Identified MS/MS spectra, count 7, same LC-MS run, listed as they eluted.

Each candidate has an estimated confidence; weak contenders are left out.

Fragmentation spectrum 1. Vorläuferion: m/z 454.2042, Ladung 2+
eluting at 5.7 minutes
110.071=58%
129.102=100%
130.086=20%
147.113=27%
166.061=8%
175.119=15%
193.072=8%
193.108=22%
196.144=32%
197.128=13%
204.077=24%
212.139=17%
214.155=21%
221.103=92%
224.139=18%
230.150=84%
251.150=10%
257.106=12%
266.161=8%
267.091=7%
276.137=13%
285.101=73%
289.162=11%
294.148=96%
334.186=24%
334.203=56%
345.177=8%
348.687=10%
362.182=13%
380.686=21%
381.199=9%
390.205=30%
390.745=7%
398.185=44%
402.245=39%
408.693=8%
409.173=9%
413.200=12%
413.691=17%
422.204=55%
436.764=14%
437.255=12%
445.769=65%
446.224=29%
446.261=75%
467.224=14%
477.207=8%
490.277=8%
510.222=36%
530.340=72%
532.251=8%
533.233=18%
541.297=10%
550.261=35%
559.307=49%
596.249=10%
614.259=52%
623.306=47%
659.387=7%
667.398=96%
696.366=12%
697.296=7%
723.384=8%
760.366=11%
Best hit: M(ox)HITDM(ox)K
Reliability: 0.99
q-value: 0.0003
Interpreted peaks:
110.071=58% (imm. H)
129.102=100% (y1-H2O)
130.086=20% (y1-NH3)
147.113=27% (y1)
166.061=8% (unknown)
175.119=15% (unknown)
193.072=8% (unknown)
193.108=22% (unknown)
196.144=32% (unknown)
197.128=13% (unknown)
204.077=24% (unknown)
212.139=17% (unknown)
214.155=21% (unknown)
221.103=92% (b2-CH4SO)
224.139=18% (unknown)
230.150=84% (y2-CH4SO)
251.150=10% (unknown)
257.106=12% (a2)
266.161=8% (unknown)
267.091=7% (b2-H2O)
276.137=13% (y2-H2O)
285.101=73% (b2)
289.162=11% (unknown)
294.148=96% (y2)
334.186=24% (b3-CH4SO)
334.203=56% (unknown)
345.177=8% (y3-CH4SO)
348.687=10% (y6-CH4SO^2)
362.182=13% (unknown)
380.686=21% (y6^2)
381.199=9% (unknown)
390.205=30% (unknown)
390.745=7% (unknown)
398.185=44% (b3)
402.245=39% (unknown)
408.693=8% (unknown)
409.173=9% (y3)
413.200=12% (unknown)
413.691=17% (unknown)
422.204=55% (precursor-CH4SO^2)
436.764=14% (unknown)
437.255=12% (unknown)
445.769=65% (unknown)
446.224=29% (y4-CH4SO)
446.261=75% (unknown)
467.224=14% (internal HITD)
477.207=8% (unknown)
490.277=8% (unknown)
510.222=36% (y4)
530.340=72% (unknown)
532.251=8% (unknown)
533.233=18% (unknown)
541.297=10% (unknown)
550.261=35% (b5-CH4SO)
559.307=49% (y5-CH4SO)
596.249=10% (b5-H2O)
614.259=52% (b5)
623.306=47% (y5)
659.387=7% (unknown)
667.398=96% (unknown)
696.366=12% (y6-CH4SO)
697.296=7% (b6-CH4SO)
723.384=8% (unknown)
760.366=11% (y6)

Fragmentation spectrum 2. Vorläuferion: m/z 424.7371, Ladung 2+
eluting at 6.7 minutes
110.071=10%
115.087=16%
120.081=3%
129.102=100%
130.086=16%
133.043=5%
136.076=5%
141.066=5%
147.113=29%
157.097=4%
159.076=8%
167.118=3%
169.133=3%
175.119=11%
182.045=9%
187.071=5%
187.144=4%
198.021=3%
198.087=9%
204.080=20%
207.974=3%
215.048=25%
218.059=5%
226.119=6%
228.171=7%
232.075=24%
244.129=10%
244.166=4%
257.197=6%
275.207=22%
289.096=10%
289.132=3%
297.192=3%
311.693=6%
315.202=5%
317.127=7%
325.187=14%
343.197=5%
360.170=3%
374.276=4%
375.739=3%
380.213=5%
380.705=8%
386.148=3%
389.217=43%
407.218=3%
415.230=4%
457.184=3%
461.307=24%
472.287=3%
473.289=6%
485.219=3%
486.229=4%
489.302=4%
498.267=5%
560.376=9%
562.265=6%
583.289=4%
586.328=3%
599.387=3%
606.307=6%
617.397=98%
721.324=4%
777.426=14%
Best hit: AC(cam)GVSVKK
Reliability: 0.99
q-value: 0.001
Interpreted peaks:
110.071=10% (unknown)
115.087=16% (unknown)
120.081=3% (unknown)
129.102=100% (y1-H2O)
130.086=16% (y1-NH3)
133.043=5% (imm. C(cam))
136.076=5% (unknown)
141.066=5% (unknown)
147.113=29% (y1)
157.097=4% (internal GV)
159.076=8% (unknown)
167.118=3% (unknown)
169.133=3% (unknown)
175.119=11% (unknown)
182.045=9% (unknown)
187.071=5% (unknown)
187.144=4% (unknown)
198.021=3% (unknown)
198.087=9% (unknown)
204.080=20% (a2)
207.974=3% (unknown)
215.048=25% (unknown)
218.059=5% (internal C(cam)G)
226.119=6% (internal GVS-H2O)
228.171=7% (internal VK)
232.075=24% (b2)
244.129=10% (internal GVS)
244.166=4% (unknown)
257.197=6% (y2-H2O)
275.207=22% (y2)
289.096=10% (b3)
289.132=3% (unknown)
297.192=3% (internal SVK-H2O)
311.693=6% (unknown)
315.202=5% (internal SVK)
317.127=7% (internal C(cam)GV)
325.187=14% (unknown)
343.197=5% (internal GVSV)
360.170=3% (unknown)
374.276=4% (y3)
375.739=3% (unknown)
380.213=5% (y7-H2O^2)
380.705=8% (y7-NH3^2)
386.148=3% (unknown)
389.217=43% (y7^2)
407.218=3% (unknown)
415.230=4% (unknown)
457.184=3% (b5-H2O)
461.307=24% (y4)
472.287=3% (unknown)
473.289=6% (unknown)
485.219=3% (unknown)
486.229=4% (unknown)
489.302=4% (unknown)
498.267=5% (unknown)
560.376=9% (y5)
562.265=6% (unknown)
583.289=4% (unknown)
586.328=3% (unknown)
599.387=3% (y6-H2O)
606.307=6% (unknown)
617.397=98% (y6)
721.324=4% (unknown)
777.426=14% (y7)

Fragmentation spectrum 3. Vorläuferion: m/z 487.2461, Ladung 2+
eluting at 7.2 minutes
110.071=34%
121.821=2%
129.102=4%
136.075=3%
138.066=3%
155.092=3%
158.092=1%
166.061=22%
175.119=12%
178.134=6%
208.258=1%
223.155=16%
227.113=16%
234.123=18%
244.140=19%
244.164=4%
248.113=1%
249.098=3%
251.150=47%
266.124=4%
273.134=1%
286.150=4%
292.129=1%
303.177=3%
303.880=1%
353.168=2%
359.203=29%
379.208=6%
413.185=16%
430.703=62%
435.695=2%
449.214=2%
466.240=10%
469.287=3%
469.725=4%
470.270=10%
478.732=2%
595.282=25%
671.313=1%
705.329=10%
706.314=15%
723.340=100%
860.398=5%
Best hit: LHQEYQR
Reliability: 0.99
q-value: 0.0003
Interpreted peaks:
110.071=34% (imm. H)
121.821=2% (unknown)
129.102=4% (unknown)
136.075=3% (imm. Y)
138.066=3% (unknown)
155.092=3% (unknown)
158.092=1% (y1-NH3)
166.061=22% (unknown)
175.119=12% (y1)
178.134=6% (unknown)
208.258=1% (unknown)
223.155=16% (a2)
227.113=16% (unknown)
234.123=18% (unknown)
244.140=19% (unknown)
244.164=4% (unknown)
248.113=1% (unknown)
249.098=3% (unknown)
251.150=47% (b2)
266.124=4% (internal HQ)
273.134=1% (unknown)
286.150=4% (y2-NH3)
292.129=1% (internal YQ)
303.177=3% (y2)
303.880=1% (unknown)
353.168=2% (y5-H2O^2)
359.203=29% (unknown)
379.208=6% (b3)
413.185=16% (unknown)
430.703=62% (y6^2)
435.695=2% (unknown)
449.214=2% (y3-NH3)
466.240=10% (y3)
469.287=3% (unknown)
469.725=4% (unknown)
470.270=10% (unknown)
478.732=2% (precursor-NH3^2)
595.282=25% (y4)
671.313=1% (b5)
705.329=10% (y5-H2O)
706.314=15% (y5-NH3)
723.340=100% (y5)
860.398=5% (y6)

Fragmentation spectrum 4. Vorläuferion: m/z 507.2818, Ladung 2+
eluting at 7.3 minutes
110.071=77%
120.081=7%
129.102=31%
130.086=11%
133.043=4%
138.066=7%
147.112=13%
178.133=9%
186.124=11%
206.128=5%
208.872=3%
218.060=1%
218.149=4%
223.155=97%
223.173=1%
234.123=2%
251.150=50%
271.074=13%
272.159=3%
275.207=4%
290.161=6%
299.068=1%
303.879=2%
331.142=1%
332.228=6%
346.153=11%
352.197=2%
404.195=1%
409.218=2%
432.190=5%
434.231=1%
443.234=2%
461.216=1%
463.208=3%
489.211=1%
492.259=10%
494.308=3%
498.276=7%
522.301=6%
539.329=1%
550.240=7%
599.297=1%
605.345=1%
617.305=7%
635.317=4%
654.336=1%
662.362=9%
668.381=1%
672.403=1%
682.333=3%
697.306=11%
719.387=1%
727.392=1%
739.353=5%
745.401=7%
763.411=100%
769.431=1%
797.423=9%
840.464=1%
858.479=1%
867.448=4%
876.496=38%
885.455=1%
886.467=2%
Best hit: HITGLC(cam)GKK
Reliability: 0.99
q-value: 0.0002
Interpreted peaks:
110.071=77% (imm. H)
120.081=7% (unknown)
129.102=31% (y1-H2O)
130.086=11% (y1-NH3)
133.043=4% (imm. C(cam))
138.066=7% (unknown)
147.112=13% (y1)
178.133=9% (unknown)
186.124=11% (internal GK)
206.128=5% (unknown)
208.872=3% (unknown)
218.060=1% (internal C(cam)G)
218.149=4% (unknown)
223.155=97% (a2)
223.173=1% (unknown)
234.123=2% (unknown)
251.150=50% (b2)
271.074=13% (unknown)
272.159=3% (internal ITG)
275.207=4% (y2)
290.161=6% (unknown)
299.068=1% (unknown)
303.879=2% (unknown)
331.142=1% (internal GLC(cam))
332.228=6% (y3)
346.153=11% (internal C(cam)GK)
352.197=2% (b3)
404.195=1% (unknown)
409.218=2% (b4)
432.190=5% (internal TGLC(cam))
434.231=1% (b8^2)
443.234=2% (unknown)
461.216=1% (unknown)
463.208=3% (unknown)
489.211=1% (unknown)
492.259=10% (y4)
494.308=3% (a5)
498.276=7% (precursor-H2O^2)
522.301=6% (b5)
539.329=1% (unknown)
550.240=7% (unknown)
599.297=1% (unknown)
605.345=1% (y5)
617.305=7% (unknown)
635.317=4% (unknown)
654.336=1% (a6)
662.362=9% (y6)
668.381=1% (unknown)
672.403=1% (unknown)
682.333=3% (b6)
697.306=11% (unknown)
719.387=1% (unknown)
727.392=1% (unknown)
739.353=5% (b7)
745.401=7% (y7-H2O)
763.411=100% (y7)
769.431=1% (unknown)
797.423=9% (unknown)
840.464=1% (unknown)
858.479=1% (y8-H2O)
867.448=4% (b8)
876.496=38% (y8)
885.455=1% (unknown)
886.467=2% (unknown)

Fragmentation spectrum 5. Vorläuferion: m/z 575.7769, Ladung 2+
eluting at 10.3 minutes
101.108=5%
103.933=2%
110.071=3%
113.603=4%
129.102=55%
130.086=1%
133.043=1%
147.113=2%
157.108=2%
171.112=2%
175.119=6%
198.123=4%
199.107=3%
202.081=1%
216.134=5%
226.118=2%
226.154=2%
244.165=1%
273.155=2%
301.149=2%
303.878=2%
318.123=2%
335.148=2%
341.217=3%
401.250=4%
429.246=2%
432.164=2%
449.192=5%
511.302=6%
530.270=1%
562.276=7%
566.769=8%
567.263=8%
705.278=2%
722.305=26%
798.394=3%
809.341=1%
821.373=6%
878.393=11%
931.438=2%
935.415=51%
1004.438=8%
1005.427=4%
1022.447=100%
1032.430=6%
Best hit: KSGGVC(cam)LNC(cam)R
Reliability: 0.99
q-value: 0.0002
Interpreted peaks:
101.108=5% (a1)
103.933=2% (unknown)
110.071=3% (unknown)
113.603=4% (unknown)
129.102=55% (unknown)
130.086=1% (unknown)
133.043=1% (imm. C(cam))
147.113=2% (unknown)
157.108=2% (y1-H2O)
171.112=2% (unknown)
175.119=6% (y1)
198.123=4% (b2-H2O)
199.107=3% (b2-NH3)
202.081=1% (internal SGG)
216.134=5% (b2)
226.118=2% (unknown)
226.154=2% (unknown)
244.165=1% (unknown)
273.155=2% (b3)
301.149=2% (internal SGGV)
303.878=2% (unknown)
318.123=2% (y2-NH3)
335.148=2% (y2)
341.217=3% (unknown)
401.250=4% (a5)
429.246=2% (b5)
432.164=2% (y3-NH3)
449.192=5% (y3)
511.302=6% (unknown)
530.270=1% (unknown)
562.276=7% (y4)
566.769=8% (precursor-H2O^2)
567.263=8% (precursor-NH3^2)
705.278=2% (y5-NH3)
722.305=26% (y5)
798.394=3% (b8-H2O)
809.341=1% (unknown)
821.373=6% (y6)
878.393=11% (y7)
931.438=2% (unknown)
935.415=51% (y8)
1004.438=8% (y9-H2O)
1005.427=4% (y9-NH3)
1022.447=100% (y9)
1032.430=6% (unknown)

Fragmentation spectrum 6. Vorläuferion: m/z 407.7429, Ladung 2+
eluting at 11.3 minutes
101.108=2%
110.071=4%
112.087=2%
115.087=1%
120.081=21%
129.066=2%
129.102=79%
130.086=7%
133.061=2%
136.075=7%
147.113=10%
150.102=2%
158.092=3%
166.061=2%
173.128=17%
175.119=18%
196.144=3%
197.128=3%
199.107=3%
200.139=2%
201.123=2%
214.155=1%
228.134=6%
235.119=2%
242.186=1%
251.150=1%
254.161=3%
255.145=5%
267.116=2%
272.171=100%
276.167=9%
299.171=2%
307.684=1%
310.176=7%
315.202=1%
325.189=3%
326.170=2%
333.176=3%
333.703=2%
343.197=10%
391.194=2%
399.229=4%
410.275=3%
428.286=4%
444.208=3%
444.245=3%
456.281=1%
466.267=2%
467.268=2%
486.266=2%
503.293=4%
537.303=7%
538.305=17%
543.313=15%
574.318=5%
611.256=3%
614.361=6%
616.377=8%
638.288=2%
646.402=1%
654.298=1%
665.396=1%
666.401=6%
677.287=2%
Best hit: SLKVDPR
Reliability: 0.95
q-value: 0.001
Interpreted peaks:
101.108=2% (imm. K)
110.071=4% (unknown)
112.087=2% (imm. R-NH3)
115.087=1% (unknown)
120.081=21% (unknown)
129.066=2% (unknown)
129.102=79% (unknown)
130.086=7% (unknown)
133.061=2% (unknown)
136.075=7% (unknown)
147.113=10% (unknown)
150.102=2% (unknown)
158.092=3% (y1-NH3)
166.061=2% (unknown)
173.128=17% (a2)
175.119=18% (y1)
196.144=3% (unknown)
197.128=3% (unknown)
199.107=3% (unknown)
200.139=2% (unknown)
201.123=2% (b2)
214.155=1% (unknown)
228.134=6% (unknown)
235.119=2% (unknown)
242.186=1% (unknown)
251.150=1% (unknown)
254.161=3% (y2-H2O)
255.145=5% (y2-NH3)
267.116=2% (unknown)
272.171=100% (y2)
276.167=9% (unknown)
299.171=2% (y5-NH3^2)
307.684=1% (y5^2)
310.176=7% (unknown)
315.202=1% (unknown)
325.189=3% (unknown)
326.170=2% (unknown)
333.176=3% (unknown)
333.703=2% (unknown)
343.197=10% (internal KVD)
391.194=2% (unknown)
399.229=4% (precursor-NH3^2)
410.275=3% (b4-H2O)
428.286=4% (b4)
444.208=3% (unknown)
444.245=3% (unknown)
456.281=1% (internal LKVD)
466.267=2% (unknown)
467.268=2% (unknown)
486.266=2% (y4)
503.293=4% (unknown)
537.303=7% (unknown)
538.305=17% (unknown)
543.313=15% (b5)
574.318=5% (unknown)
611.256=3% (unknown)
614.361=6% (y5)
616.377=8% (unknown)
638.288=2% (unknown)
646.402=1% (unknown)
654.298=1% (unknown)
665.396=1% (unknown)
666.401=6% (unknown)
677.287=2% (unknown)

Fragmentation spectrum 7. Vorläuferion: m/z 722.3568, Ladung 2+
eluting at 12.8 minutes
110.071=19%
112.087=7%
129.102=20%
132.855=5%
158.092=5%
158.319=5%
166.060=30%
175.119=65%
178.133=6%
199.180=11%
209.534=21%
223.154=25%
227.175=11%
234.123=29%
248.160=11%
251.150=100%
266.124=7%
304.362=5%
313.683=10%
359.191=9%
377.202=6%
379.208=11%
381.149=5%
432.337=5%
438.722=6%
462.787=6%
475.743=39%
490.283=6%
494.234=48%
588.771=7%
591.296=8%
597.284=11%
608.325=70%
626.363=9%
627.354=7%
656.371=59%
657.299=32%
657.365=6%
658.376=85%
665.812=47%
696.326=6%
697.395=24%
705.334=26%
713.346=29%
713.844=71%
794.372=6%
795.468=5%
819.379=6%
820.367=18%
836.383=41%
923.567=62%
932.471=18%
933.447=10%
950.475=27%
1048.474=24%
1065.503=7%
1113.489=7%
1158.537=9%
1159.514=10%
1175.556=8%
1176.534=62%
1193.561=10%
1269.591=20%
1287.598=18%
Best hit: LHQDINDYNRR
Reliability: 0.99
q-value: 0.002
Interpreted peaks:
110.071=19% (imm. H)
112.087=7% (imm. R-NH3)
129.102=20% (unknown)
132.855=5% (unknown)
158.092=5% (y1-NH3)
158.319=5% (unknown)
166.060=30% (unknown)
175.119=65% (y1)
178.133=6% (unknown)
199.180=11% (unknown)
209.534=21% (unknown)
223.154=25% (a2)
227.175=11% (unknown)
234.123=29% (unknown)
248.160=11% (unknown)
251.150=100% (b2)
266.124=7% (internal HQ)
304.362=5% (unknown)
313.683=10% (unknown)
359.191=9% (unknown)
377.202=6% (unknown)
379.208=11% (b3)
381.149=5% (internal HQD)
432.337=5% (unknown)
438.722=6% (unknown)
462.787=6% (unknown)
475.743=39% (y7^2)
490.283=6% (unknown)
494.234=48% (b4)
588.771=7% (y9-NH3^2)
591.296=8% (y4-NH3)
597.284=11% (y9^2)
608.325=70% (y4)
626.363=9% (unknown)
627.354=7% (unknown)
656.371=59% (unknown)
657.299=32% (y10-NH3^2)
657.365=6% (unknown)
658.376=85% (unknown)
665.812=47% (y10^2)
696.326=6% (unknown)
697.395=24% (unknown)
705.334=26% (y5-H2O)
713.346=29% (precursor-H2O^2)
713.844=71% (precursor-NH3^2)
794.372=6% (unknown)
795.468=5% (unknown)
819.379=6% (unknown)
820.367=18% (y6-NH3)
836.383=41% (b7)
923.567=62% (unknown)
932.471=18% (y7-H2O)
933.447=10% (y7-NH3)
950.475=27% (y7)
1048.474=24% (y8-NH3)
1065.503=7% (y8)
1113.489=7% (b9)
1158.537=9% (unknown)
1159.514=10% (unknown)
1175.556=8% (y9-H2O)
1176.534=62% (y9-NH3)
1193.561=10% (y9)
1269.591=20% (b10)
1287.598=18% (unknown)

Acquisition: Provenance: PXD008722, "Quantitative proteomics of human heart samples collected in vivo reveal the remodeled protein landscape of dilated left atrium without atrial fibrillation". Taxonomy: Homo sapiens. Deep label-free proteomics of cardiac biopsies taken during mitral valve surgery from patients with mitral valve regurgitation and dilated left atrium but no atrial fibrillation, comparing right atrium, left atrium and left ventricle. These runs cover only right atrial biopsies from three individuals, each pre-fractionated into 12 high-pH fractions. The sample: material: right atrium biopsy; clinical group: mitral valve regurgitation; fraction: 1. The proteins underwent trypsin digestion. Mass spectrometer Q Exactive, fragmentation HCD.